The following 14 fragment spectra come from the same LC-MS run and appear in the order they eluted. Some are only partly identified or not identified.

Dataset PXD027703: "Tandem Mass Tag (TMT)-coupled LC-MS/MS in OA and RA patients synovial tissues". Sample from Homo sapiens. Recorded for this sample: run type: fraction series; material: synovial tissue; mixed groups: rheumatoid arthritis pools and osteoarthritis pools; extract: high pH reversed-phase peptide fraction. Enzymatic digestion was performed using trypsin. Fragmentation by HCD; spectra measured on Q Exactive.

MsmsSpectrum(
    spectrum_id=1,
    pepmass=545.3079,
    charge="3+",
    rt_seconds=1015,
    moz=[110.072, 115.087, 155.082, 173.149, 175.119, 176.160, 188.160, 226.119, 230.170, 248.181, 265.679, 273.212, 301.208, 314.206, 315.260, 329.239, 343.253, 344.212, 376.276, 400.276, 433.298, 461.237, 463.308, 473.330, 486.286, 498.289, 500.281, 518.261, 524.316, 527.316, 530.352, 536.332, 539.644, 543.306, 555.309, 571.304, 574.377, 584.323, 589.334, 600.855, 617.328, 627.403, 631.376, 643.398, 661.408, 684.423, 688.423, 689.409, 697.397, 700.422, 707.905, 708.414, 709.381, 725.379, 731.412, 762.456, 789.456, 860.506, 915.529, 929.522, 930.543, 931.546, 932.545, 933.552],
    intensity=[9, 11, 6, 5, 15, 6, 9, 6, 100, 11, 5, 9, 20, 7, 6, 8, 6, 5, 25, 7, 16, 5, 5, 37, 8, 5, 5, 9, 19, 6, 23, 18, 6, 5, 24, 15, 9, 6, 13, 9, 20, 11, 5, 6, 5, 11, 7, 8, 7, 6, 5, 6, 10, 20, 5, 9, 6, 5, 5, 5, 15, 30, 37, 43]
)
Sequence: (tmt)-GGPGGP(ox)GPQGPPGK(tmt)
Estimated confidence: moderate
Close rivals: (tmt)-GGP(ox)GGPGPQGPPGK(tmt) - very weak
The fragments leave the site open.
Matched peaks under the best match:
* 230.17 = cleaved tag
* 265.68 = y3++
* 314.21 = y4++
* 344.21 = b2
* 376.28 = y1
* 433.30 = y2
* 498.29 = b4
* 527.32 = a5
* 530.35 = y3
* 555.31 = b5
* 627.40 = y4
* 684.42 = y5
* 725.38 = b7

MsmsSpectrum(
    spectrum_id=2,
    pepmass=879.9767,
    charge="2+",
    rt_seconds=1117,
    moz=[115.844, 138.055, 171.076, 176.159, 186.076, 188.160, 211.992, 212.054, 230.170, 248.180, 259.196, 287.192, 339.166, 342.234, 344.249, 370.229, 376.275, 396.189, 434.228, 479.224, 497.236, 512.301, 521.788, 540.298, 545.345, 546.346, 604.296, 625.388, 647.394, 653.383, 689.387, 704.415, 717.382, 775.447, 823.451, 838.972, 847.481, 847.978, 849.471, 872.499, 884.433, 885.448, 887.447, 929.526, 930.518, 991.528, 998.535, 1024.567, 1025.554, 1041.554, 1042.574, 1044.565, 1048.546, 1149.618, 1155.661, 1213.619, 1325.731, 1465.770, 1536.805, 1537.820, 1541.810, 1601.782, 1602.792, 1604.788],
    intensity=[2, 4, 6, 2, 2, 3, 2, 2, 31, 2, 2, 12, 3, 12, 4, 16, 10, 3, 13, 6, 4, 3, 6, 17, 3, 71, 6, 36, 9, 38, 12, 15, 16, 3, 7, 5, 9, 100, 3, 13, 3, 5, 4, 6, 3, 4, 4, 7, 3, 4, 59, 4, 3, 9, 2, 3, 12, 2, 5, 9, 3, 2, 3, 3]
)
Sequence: (tmt)-GM(ox)P(ox)GLP(ox)GPAGTP(ox)GK(tmt)
Estimated confidence: moderate
Matched peaks:
* 171.08 = int(P(ox)G)
* 230.17 = cleaved tag
* 259.20 = a1
* 287.19 = b1
* 339.17 = int(P(ox)GPA)
* 370.23 = b2-CH4SO
* 376.28 = y1
* 396.19 = int(P(ox)GPAG)
* 434.23 = b2
* 497.24 = int(P(ox)GPAGT)
* 521.79 = y9++
* 540.30 = b4-CH4SO
* 546.35 = y3
* 604.30 = b4
* 647.39 = y4
* 653.38 = b5-CH4SO
* 689.39 = a5
* 704.42 = y5
* 717.38 = b5
* 775.45 = y6
* 823.45 = b7-CH4SO
* 847.98 = p-CH4SO++
* 872.50 = y7
* 887.45 = b7
* 929.53 = y8
* 1024.57 = y9-H2O
* 1025.55 = y9-NH3
* 1042.57 = y9
* 1149.62 = b11-CH4SO
* 1155.66 = y10
* 1213.62 = b11
* 1325.73 = y12

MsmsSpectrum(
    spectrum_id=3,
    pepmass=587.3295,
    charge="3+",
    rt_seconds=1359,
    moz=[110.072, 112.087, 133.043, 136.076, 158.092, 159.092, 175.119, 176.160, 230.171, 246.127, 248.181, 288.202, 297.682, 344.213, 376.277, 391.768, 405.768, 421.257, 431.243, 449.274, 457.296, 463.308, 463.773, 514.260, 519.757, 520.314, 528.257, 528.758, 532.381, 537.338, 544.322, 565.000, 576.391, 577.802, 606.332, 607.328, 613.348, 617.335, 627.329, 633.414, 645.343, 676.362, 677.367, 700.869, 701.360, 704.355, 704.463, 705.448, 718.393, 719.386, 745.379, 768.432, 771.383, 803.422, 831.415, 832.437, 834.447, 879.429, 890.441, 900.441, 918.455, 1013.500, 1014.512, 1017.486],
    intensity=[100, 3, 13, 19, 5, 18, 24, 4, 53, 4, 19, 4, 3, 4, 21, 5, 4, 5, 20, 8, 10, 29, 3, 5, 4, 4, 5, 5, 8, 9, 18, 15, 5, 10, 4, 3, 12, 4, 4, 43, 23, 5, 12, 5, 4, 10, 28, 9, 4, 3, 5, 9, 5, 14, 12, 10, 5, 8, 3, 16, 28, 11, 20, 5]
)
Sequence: (tmt)-GEQTWSHAGISK(tmt) isolated at M+1
Estimated confidence: strong
Cleavages seen: 8 of 11
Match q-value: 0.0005
Residues the ladder does not order: G1-T4
Matched peaks:
* 110.07 = imm. H
* 159.09 = imm. W
* 230.17 = cleaved tag
* 344.21 = y5-NH3++
* 376.28 = y1
* 421.26 = y6++
* 463.31 = y2
* 528.26 = b7++
* 528.76 = b7++ isotope
* 576.39 = y3
* 627.33 = b4-H2O
* 633.41 = y4
* 645.34 = b4
* 704.46 = y5
* 803.42 = a5
* 831.42 = b5
* 900.44 = b6-H2O
* 918.46 = b6

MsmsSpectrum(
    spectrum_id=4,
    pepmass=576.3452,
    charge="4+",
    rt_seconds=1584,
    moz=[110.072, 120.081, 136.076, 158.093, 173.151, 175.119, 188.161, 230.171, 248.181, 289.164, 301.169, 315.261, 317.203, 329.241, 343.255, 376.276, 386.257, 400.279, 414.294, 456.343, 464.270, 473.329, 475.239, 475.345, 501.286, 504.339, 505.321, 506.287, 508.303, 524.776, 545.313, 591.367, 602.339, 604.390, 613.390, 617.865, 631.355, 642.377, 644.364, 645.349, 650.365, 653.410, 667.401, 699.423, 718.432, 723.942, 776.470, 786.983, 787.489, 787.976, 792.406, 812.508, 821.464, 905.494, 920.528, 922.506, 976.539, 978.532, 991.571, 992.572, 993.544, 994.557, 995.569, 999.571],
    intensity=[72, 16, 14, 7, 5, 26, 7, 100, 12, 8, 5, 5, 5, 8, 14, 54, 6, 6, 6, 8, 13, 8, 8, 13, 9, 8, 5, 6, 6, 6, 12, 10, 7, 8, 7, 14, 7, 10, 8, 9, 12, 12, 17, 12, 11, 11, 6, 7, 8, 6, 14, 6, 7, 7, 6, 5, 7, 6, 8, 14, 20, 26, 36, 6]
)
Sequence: (tmt)-LAYQDK(tmt)GVLHNEVK(tmt) isolated at M+1
Estimated confidence: very strong
Cleavages seen: 9 of 13
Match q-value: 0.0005
Residues the ladder does not order: Y3-G7
Matched peaks:
* 110.07 = imm. H
* 136.08 = imm. Y
* 230.17 = cleaved tag
* 315.26 = a1
* 343.26 = b1
* 376.28 = y1
* 414.29 = b2
* 475.35 = y2
* 604.39 = y3
* 617.87 = b7++
* 667.40 = b8++
* 718.43 = y4
* 723.94 = b9++
* 905.49 = b12-NH3++

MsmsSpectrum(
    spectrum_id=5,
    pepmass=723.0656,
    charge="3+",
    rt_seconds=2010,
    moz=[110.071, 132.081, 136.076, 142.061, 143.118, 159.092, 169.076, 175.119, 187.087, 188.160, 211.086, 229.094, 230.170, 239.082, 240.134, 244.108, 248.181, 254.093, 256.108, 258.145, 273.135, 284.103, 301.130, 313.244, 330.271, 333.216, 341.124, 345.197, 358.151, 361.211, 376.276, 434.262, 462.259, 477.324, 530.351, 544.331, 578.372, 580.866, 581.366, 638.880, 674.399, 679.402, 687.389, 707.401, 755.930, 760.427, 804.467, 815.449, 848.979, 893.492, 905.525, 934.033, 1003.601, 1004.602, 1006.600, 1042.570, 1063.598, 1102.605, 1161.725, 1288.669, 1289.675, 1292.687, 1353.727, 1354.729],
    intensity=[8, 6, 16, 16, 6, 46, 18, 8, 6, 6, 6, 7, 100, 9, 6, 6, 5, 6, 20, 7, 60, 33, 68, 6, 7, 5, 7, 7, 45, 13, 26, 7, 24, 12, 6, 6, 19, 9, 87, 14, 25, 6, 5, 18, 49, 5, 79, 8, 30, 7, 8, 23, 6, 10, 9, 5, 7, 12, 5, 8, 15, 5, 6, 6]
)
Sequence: NWGLSVYADK(tmt)PETTK(tmt)
Estimated confidence: very strong
Cleavages seen: 11 of 14
Residues the ladder does not order: N1-W2, S5-V6, P11-E12
Matched peaks:
* 136.08 = imm. Y
* 159.09 = imm. W
* 230.17 = cleaved tag
* 240.13 = int(GLS-H2O)
* 244.11 = int(WG)
* 258.15 = int(GLS)
* 273.14 = a2
* 284.10 = b2-NH3
* 301.13 = b2
* 341.12 = b3-NH3
* 358.15 = b3
* 376.28 = y1
* 477.32 = y2
* 544.33 = int(ADK(tmt))
* 578.37 = y3
* 581.37 = y6++
* 638.88 = y7++
* 674.40 = y8++
* 755.93 = y9++
* 804.47 = y5
* 848.98 = y11++
* 905.53 = y12++
* 934.03 = y13++
* 1161.73 = y6

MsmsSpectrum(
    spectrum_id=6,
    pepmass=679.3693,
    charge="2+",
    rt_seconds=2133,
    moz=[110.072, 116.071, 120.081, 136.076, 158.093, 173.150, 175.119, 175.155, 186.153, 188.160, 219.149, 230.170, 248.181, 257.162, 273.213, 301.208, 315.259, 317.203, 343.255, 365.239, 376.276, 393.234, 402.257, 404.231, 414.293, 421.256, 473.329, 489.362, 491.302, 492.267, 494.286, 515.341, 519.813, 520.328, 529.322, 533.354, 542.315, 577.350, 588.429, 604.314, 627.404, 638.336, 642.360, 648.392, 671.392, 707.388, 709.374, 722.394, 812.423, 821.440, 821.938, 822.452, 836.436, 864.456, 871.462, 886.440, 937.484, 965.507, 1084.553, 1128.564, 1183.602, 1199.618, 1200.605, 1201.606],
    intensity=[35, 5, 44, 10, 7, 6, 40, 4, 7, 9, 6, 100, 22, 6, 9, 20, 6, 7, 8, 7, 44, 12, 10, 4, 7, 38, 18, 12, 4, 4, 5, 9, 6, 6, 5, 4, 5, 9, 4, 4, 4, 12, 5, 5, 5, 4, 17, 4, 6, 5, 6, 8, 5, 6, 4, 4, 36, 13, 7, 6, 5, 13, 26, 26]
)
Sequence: (tmt)-YTGSALDFVR
Estimated confidence: very strong
Cleavages seen: 8 of 9
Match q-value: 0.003
Residues the ladder does not order: G3-S4
Matched peaks:
* 120.08 = imm. F
* 136.08 = imm. Y
* 158.09 = y1-NH3
* 175.12 = y1
* 230.17 = cleaved tag
* 257.16 = y2-NH3
* 365.24 = a1
* 393.23 = b1
* 404.23 = y3-NH3
* 421.26 = y3
* 494.29 = b2
* 638.34 = b4
* 709.37 = b5
* 822.45 = b6
* 864.46 = y8
* 937.48 = b7
* 965.51 = y9
* 1084.55 = b8

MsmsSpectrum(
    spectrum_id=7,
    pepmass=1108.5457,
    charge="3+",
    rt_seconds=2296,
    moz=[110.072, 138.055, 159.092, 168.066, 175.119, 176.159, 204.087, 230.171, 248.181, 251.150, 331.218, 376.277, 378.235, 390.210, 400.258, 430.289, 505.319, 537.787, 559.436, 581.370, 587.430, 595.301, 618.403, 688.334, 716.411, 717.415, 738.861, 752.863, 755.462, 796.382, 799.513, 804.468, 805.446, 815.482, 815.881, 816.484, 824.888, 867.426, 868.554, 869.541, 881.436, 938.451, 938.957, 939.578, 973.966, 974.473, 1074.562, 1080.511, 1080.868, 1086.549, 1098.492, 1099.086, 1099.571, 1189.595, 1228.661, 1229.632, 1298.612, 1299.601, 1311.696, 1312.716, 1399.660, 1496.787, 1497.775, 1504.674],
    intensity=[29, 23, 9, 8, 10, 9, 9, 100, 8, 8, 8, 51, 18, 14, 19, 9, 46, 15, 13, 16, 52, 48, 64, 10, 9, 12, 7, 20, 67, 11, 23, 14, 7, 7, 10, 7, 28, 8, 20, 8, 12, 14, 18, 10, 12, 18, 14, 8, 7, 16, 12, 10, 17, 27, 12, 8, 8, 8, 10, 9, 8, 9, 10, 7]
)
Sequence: (tmt)-K(tmt)PDC(cam)DDWESGLNAM(ox)EC(cam)ALHLEK(tmt) isolated at M+2
Estimated confidence: strong
Cleavages seen: 17 of 21
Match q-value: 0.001
Residues the ladder does not order: P2-D3, C4-D5, W7-E8, E15-C16
Matched peaks:
* 110.07 = imm. H
* 159.09 = imm. W
* 230.17 = cleaved tag
* 251.15 = int(LH)
* 376.28 = y1
* 378.24 = y4++
* 400.26 = b3++
* 505.32 = y2
* 537.79 = b5++
* 559.44 = a1
* 587.43 = b1
* 595.30 = b6++
* 618.40 = y3
* 752.86 = b8++
* 755.46 = y4
* 796.38 = b9++
* 799.51 = b3
* 815.88 = b10-H2O++
* 824.89 = b10++
* 868.55 = y5
* 881.44 = b11++
* 938.45 = b12++
* 938.96 = b12++ isotope
* 939.58 = y6
* 973.97 = b13++
* 974.47 = b13++ isotope
* 1074.56 = b5
* 1086.55 = p-CH4SO+++
* 1189.60 = b6
* 1228.66 = y8
* 1311.70 = y9-CH4SO

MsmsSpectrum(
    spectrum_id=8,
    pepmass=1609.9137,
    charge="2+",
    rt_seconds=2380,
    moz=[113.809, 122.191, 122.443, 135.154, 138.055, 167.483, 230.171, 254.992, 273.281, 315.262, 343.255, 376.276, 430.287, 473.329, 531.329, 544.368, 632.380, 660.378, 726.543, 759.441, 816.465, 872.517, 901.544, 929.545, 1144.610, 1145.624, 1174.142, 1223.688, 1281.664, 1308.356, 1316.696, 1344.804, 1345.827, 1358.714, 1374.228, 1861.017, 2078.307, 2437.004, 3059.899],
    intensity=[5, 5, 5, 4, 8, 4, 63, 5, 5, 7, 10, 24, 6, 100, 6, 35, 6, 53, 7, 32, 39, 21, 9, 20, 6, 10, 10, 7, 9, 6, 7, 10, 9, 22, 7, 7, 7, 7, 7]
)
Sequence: (tmt)-ISTEVGITNVDLSTVDK(tmt)DQSIAPK(tmt) isolated at M+1
Estimated confidence: strong
Close rivals: (tmt)-ISTEVGITN(deam)VDLSTVDK(tmt)DQSIAPK(tmt) - very weak
The 1 Da shift has two readings: isotope or deamidation.
Cleavages seen: 12 of 23
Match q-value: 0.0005
Residues the ladder does not order: T8-D11, L12-D16, K17-I21
Matched peaks under the best match:
* 230.17 = cleaved tag
* 315.26 = a1
* 343.26 = b1
* 376.28 = y1
* 430.29 = b2
* 473.33 = y2
* 531.33 = b3
* 544.37 = y3
* 632.38 = a4
* 660.38 = b4
* 759.44 = b5
* 816.47 = b6
* 929.55 = b7
* 1344.80 = y8
* 1358.71 = b11

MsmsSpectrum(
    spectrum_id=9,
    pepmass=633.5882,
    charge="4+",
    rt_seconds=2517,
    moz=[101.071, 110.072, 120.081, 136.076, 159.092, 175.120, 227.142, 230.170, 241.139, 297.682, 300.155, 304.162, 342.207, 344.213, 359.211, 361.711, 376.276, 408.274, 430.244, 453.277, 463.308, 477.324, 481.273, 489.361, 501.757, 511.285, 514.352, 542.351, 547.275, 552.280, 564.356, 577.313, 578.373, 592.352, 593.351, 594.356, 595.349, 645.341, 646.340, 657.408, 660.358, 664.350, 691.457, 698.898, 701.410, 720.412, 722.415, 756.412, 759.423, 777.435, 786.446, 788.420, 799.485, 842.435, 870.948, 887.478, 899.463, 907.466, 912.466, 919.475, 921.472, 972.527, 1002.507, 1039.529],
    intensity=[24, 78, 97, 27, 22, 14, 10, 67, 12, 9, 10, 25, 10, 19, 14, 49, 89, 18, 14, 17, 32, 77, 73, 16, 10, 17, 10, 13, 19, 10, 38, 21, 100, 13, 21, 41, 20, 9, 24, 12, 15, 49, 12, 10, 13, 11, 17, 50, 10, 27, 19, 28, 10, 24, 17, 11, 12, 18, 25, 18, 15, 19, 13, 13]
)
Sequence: (tmt)-NHLQLEGLFFTN(deam)GEHTSK(tmt)
Estimated confidence: very strong
Cleavages seen: 12 of 17
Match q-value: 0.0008
Residues the ladder does not order: L5-G7, L8-F10, G13-E14
Matched peaks:
* 101.07 = imm. Q
* 110.07 = imm. H
* 120.08 = imm. F
* 230.17 = cleaved tag
* 241.14 = b2++
* 297.68 = b3++
* 300.16 = int(LEG)
* 342.21 = y4-H2O++
* 344.21 = b1
* 361.71 = b4++
* 376.28 = y1
* 453.28 = a2
* 463.31 = y2
* 481.27 = b2
* 501.76 = y7++
* 511.29 = b7++
* 552.28 = y8++
* 564.36 = y3
* 594.36 = b3
* 701.41 = y4
* 722.42 = b4
* 756.41 = b11-H2O++
* 842.44 = b13-H2O++
* 887.48 = y6
* 1002.51 = y7

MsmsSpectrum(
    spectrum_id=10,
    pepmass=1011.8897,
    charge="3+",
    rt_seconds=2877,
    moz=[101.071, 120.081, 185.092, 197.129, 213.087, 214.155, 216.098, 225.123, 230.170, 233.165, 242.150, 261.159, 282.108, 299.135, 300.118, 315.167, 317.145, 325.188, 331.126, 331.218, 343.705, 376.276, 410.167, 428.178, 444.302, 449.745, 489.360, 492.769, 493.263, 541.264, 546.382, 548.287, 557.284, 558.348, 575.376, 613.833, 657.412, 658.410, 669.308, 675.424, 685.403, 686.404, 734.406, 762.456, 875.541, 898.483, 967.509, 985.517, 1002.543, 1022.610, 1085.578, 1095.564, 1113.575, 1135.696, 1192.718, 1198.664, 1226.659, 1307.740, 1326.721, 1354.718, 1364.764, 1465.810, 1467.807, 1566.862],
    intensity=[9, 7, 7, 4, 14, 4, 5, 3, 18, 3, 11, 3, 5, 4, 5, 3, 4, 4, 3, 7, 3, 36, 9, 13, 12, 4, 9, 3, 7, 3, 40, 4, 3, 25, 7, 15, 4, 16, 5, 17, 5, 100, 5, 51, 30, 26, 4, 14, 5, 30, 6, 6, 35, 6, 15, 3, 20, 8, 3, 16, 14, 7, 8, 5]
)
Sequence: (tmt)-TLNQPDSQLQLTTGN(deam)GLFLSEGLK(tmt)
Estimated confidence: very strong
Cleavages seen: 22 of 23
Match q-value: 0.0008
Residues the ladder does not order: P5-D6
Matched peaks:
* 101.07 = imm. Q
* 120.08 = imm. F
* 185.09 = int(PD-CO)
* 213.09 = int(PD)
* 214.16 = int(QL-CO)
* 216.10 = int(SQ)
* 230.17 = cleaved tag
* 233.17 = int(LF-CO)
* 242.15 = int(QL)
* 261.16 = int(LF)
* 282.11 = int(PDS-H2O)
* 300.12 = int(PDS)
* 331.13 = int(DSQ)
* 331.22 = b1
* 376.28 = y1
* 428.18 = int(QPDS)
* 444.30 = b2
* 489.36 = y2
* 541.26 = int(PDSQL)
* 546.38 = y3
* 558.35 = b3
* 657.41 = y4-H2O
* 658.41 = a4
* 675.42 = y4
* 686.40 = b4
* 762.46 = y5
* 875.54 = y6
* 898.48 = b6
* 967.51 = b7-H2O
* 985.52 = b7
* 1022.61 = y7
* 1085.58 = a8
* 1095.56 = b8-H2O
* 1113.58 = b8
* 1135.70 = y8
* 1192.72 = y9
* 1198.66 = a9
* 1226.66 = b9
* 1307.74 = y10
* 1326.72 = a10
* 1354.72 = b10
* 1364.76 = y11
* 1465.81 = y12
* 1467.81 = b11
* 1566.86 = y13

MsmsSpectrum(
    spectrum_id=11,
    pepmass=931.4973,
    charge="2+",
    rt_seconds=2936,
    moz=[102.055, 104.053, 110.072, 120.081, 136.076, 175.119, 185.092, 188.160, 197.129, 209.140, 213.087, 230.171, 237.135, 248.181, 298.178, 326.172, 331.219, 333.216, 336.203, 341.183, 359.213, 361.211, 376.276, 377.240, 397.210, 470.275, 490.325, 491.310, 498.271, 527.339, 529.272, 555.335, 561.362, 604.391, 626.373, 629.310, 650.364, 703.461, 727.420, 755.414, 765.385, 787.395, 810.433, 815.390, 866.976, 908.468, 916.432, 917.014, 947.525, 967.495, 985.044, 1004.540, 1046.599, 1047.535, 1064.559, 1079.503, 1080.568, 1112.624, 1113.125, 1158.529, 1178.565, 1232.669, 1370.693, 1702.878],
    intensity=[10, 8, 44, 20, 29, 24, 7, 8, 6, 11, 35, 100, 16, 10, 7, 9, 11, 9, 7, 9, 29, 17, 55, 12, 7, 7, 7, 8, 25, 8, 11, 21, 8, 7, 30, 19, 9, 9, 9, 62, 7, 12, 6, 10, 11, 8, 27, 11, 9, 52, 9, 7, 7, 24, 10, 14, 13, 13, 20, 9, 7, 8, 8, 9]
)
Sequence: (tmt)-MHMWVEDVLDK(tmt) isolated at M+1
Estimated confidence: very strong
Cleavages seen: 9 of 10
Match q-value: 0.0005
Residues the ladder does not order: E6-D7
Matched peaks:
* 102.06 = imm. E
* 104.05 = imm. M
* 110.07 = imm. H
* 230.17 = cleaved tag
* 333.22 = a1
* 361.21 = b1
* 376.28 = y1
* 470.28 = a2
* 498.27 = b2
* 604.39 = y3
* 629.31 = b3
* 703.46 = y4
* 787.40 = a4
* 815.39 = b4
* 947.53 = y6
* 1046.60 = y7
* 1158.53 = b7
* 1232.67 = y8
* 1370.69 = b9

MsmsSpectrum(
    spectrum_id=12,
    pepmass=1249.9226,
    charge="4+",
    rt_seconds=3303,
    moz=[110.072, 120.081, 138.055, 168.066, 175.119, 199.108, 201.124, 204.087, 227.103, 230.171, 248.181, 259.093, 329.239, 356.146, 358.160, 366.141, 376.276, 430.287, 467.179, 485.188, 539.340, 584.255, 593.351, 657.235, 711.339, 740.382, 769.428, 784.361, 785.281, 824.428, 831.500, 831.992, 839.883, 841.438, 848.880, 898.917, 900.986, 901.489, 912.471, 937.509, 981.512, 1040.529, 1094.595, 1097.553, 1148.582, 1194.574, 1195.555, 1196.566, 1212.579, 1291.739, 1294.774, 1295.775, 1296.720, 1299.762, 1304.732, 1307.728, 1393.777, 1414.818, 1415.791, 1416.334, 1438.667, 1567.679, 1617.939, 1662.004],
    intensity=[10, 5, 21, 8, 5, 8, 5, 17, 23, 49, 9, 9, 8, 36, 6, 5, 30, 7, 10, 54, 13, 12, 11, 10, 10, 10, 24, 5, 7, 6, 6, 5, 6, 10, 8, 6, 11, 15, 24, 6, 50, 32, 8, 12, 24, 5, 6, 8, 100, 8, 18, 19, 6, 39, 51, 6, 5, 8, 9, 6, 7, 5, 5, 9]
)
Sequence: (tmt)-VTYM(ox)TAQGDPEEEVIGTVMVPGSQNNLLLK(tmt)PLLPDTEYK(tmt) isolated at M+3
Estimated confidence: very strong
Cleavages seen: 19 of 38
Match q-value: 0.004
Residues the ladder does not order: P10-E11, E12-V18, M19-V20, P21-L29, P31-L32, P34-D35, T36-E37
Matched peaks:
* 199.11 = int(PE-CO)
* 201.12 = int(TV)
* 227.10 = int(PE)
* 230.17 = cleaved tag
* 259.09 = int(EE)
* 329.24 = b1
* 356.15 = int(PEE)
* 358.16 = int(EEV)
* 376.28 = y1
* 430.29 = b2
* 485.19 = int(PEEE)
* 539.34 = y2
* 584.26 = int(PEEEV)
* 593.35 = b3
* 740.38 = b4
* 769.43 = y4
* 831.50 = y10++
* 841.44 = b5
* 912.47 = b6
* 981.51 = y6
* 1040.53 = b7
* 1094.60 = y7
* 1097.55 = b8
* 1148.58 = b9-CH4SO
* 1194.57 = b9-H2O
* 1195.56 = b9-NH3
* 1196.57 = b9-NH3 isotope
* 1212.58 = b9
* 1299.76 = y19++
* 1304.73 = y9
* 1414.82 = y21++
* 1438.67 = b11
* 1662.00 = y10

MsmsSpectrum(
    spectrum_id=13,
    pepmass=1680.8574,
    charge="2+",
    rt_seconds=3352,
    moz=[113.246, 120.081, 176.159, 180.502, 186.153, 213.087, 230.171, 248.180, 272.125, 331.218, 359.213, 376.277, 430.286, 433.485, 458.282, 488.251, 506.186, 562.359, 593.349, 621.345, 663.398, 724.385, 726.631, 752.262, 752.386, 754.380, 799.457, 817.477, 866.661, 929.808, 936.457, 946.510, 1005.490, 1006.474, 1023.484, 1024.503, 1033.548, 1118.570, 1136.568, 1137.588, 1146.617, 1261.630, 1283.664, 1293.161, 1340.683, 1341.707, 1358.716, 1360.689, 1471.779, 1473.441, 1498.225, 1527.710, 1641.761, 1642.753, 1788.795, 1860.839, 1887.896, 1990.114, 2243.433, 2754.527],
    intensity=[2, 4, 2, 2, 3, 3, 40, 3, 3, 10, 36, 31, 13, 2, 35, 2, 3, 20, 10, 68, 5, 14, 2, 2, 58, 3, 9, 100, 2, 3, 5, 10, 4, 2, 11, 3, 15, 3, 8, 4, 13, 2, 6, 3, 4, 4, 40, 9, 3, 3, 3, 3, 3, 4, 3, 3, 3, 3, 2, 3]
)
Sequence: (tmt)-EVYMPSSIFQDDFVIPDISEPGTWK(tmt) isolated at M+2
Estimated confidence: very strong
Cleavages seen: 18 of 24
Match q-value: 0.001
Residues the ladder does not order: P5-S6, Q10-D12, F13-V14, P16-D17, P21-G22
Matched peaks:
* 120.08 = imm. F
* 213.09 = int(PD)
* 230.17 = cleaved tag
* 272.13 = int(PSS)
* 331.22 = a1
* 359.21 = b1
* 376.28 = y1
* 430.29 = a2
* 458.28 = b2
* 506.19 = int(FQDD)
* 562.36 = y2
* 593.35 = a3
* 621.35 = b3
* 663.40 = y3
* 724.39 = a4
* 752.39 = b4
* 799.46 = y5-H2O
* 817.48 = y5
* 936.46 = b6
* 946.51 = y6
* 1005.49 = b7-H2O
* 1023.48 = b7
* 1033.55 = y7
* 1118.57 = b8-H2O
* 1136.57 = b8
* 1146.62 = y8
* 1283.66 = b9
* 1340.68 = y10-H2O
* 1341.71 = y10-NH3
* 1358.72 = y10
* 1360.69 = y22-H2O++
* 1471.78 = y11
* 1641.76 = b12
* 1642.75 = b12 isotope
* 1887.90 = b14

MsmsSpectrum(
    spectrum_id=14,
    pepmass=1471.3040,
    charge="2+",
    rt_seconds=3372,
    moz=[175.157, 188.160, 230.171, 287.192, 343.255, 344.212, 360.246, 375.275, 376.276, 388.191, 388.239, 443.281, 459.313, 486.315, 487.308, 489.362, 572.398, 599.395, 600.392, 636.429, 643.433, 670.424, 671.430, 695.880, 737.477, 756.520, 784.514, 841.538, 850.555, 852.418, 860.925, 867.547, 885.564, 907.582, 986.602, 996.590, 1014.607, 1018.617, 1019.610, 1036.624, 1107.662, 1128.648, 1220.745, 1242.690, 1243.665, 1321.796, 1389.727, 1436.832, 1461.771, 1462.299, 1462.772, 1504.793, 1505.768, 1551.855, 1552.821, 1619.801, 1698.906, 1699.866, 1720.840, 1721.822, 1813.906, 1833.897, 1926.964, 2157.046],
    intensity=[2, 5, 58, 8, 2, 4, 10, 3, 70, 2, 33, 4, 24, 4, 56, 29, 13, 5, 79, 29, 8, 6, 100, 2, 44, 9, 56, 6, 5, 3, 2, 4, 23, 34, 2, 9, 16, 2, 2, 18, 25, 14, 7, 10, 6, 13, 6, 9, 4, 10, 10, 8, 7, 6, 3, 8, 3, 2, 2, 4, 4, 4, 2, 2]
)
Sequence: (tmt)-GTVLALTENNFDDTIAEGITFIK(tmt) isolated at M+1
Estimated confidence: very strong
Cleavages seen: 22 of 22
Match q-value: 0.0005
Residues the ladder does not order: none
Matched peaks:
* 230.17 = cleaved tag
* 287.19 = b1
* 360.25 = a2
* 376.28 = y1
* 388.24 = b2
* 459.31 = a3
* 487.31 = b3
* 489.36 = y2
* 572.40 = a4
* 600.39 = b4
* 636.43 = y3
* 643.43 = a5
* 671.43 = b5
* 737.48 = y4
* 756.52 = a6
* 784.51 = b6
* 850.56 = y5
* 867.55 = b7-H2O
* 885.56 = b7
* 907.58 = y6
* 996.59 = b8-H2O
* 1014.61 = b8
* 1018.62 = y7-H2O
* 1036.62 = y7
* 1107.66 = y8
* 1128.65 = b9
* 1220.75 = y9
* 1242.69 = b10
* 1321.80 = y10
* 1436.83 = y11
* 1462.30 = p-NH3++
* 1504.79 = b12
* 1551.86 = y12
* 1619.80 = b13
* 1698.91 = y13